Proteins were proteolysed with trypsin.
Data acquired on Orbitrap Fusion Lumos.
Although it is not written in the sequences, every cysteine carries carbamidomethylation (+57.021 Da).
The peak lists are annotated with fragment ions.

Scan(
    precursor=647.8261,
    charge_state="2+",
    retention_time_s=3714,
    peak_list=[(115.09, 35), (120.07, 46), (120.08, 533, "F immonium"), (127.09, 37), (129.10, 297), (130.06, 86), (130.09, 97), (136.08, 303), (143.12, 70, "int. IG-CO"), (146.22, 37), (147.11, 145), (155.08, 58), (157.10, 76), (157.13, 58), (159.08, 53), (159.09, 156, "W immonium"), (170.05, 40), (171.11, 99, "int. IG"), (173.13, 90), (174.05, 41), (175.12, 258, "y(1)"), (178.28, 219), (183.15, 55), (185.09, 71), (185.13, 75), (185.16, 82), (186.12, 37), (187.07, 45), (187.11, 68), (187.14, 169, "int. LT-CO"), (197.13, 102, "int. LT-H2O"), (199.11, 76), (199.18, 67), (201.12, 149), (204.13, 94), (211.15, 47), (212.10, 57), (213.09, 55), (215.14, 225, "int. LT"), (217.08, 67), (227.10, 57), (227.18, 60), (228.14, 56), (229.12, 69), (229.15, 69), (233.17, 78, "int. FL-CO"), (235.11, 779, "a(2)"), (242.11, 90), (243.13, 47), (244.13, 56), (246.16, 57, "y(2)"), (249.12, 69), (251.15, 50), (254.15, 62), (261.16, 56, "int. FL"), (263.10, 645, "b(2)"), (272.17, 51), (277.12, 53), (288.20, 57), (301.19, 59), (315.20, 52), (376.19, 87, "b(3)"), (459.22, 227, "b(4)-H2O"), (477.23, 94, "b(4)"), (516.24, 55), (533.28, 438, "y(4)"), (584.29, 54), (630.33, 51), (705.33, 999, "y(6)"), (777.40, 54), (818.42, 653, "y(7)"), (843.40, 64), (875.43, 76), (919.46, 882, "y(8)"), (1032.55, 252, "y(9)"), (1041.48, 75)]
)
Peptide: N[+0.9840]FLTIGDWTAR
Match confidence: 0.98
Elemental formula: C59H87N15O18; Error: +1.8 ppm; Matched intensity: 62%; Cleavages seen: 7 of 10; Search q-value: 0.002